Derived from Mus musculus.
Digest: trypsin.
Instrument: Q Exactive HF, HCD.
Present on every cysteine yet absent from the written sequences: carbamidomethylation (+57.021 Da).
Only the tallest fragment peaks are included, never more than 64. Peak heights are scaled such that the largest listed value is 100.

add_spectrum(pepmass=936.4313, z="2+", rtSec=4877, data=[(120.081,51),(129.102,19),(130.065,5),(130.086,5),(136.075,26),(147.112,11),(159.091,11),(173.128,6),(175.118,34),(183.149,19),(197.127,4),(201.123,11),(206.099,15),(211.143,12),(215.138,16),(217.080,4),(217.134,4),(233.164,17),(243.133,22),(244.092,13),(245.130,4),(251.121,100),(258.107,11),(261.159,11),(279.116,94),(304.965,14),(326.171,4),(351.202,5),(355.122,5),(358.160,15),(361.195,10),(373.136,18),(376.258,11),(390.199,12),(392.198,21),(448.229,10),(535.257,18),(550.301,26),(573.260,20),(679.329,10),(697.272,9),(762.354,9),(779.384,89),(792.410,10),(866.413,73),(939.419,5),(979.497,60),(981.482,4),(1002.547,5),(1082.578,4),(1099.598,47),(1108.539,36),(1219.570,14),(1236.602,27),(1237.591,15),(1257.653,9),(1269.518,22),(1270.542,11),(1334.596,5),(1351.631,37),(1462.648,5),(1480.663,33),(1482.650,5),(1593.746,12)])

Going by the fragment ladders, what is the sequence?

Neutral mass 1870.848 Da (precursor m/z 936.4313, 2+).

Starting from water plus a proton (19.018), the y series reads from the C-terminus:
y1 175.118: +156.100 = R
y2 361.195: +186.077 = W
y3 448.229: +87.034 = S
y4 535.257: +87.028 = S
y6 779.384: +244.127 = a gap (could be F + P, or L/I + M, in either order)
y7 866.413: +87.029 = S
y8 979.497: +113.084 = L/I
y9 1108.539: +129.042 = E
y10 1236.602: +128.063 = Q
y11 1351.631: +115.029 = D
y12 1480.663: +129.032 = E
y13 1593.746: +113.083 = L/I
From the end of the y ladder to the whole peptide (MH+): 278.11 = a gap (could be D + Y, or F + M, in either order)

The b-ion series, read from the N-terminus, with a start of 1.007 (one proton):
b2 279.116: +278.109 = a gap (could be D + Y, or F + M, in either order)
b3 392.198: +113.082 = L/I

These steps get as far as <gap 278.109>LEDQELS<gap 244.127>SSWR, leaving the gaps open. Each L may be isoleucine.

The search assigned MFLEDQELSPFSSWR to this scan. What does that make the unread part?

278.109: MF, 278.109 by calculation
244.127: PF, 244.121 by calculation
Whole peptide: calculated 1870.856 Da, measured 1870.848.

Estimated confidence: near certain, 99%
What each peak is: {"a2": 251.12, "b2": 279.12, "y6": 779.38, "y7": 866.41, "y8": 979.50, "Imm-F": 120.08, "y11": 1351.63, "y9": 1108.54, "y1": 175.12, "y12": 1480.66, "y10": 1236.60, "LE internal": 243.13, "b3": 392.20, "EDQ internal": 373.14, "y4": 535.26, "FL-CO internal": 233.16, "LE-CO internal": 215.14, "LED internal": 358.16, "y10-NH3": 1219.57, "DQ internal": 244.09, "FLE internal": 390.20, "y13": 1593.75, "Imm-W": 159.09, "FL internal": 261.16, "LS internal": 201.12, "QE internal": 258.11, "y2": 361.20, "y3": 448.23, "y6-NH3": 762.35, "LS-CO internal": 173.13, "y12-H2O": 1462.65, "y11-NH3": 1334.60, "EDQ-H2O internal": 355.12, "PF-CO internal": 217.13, "PF internal": 245.13}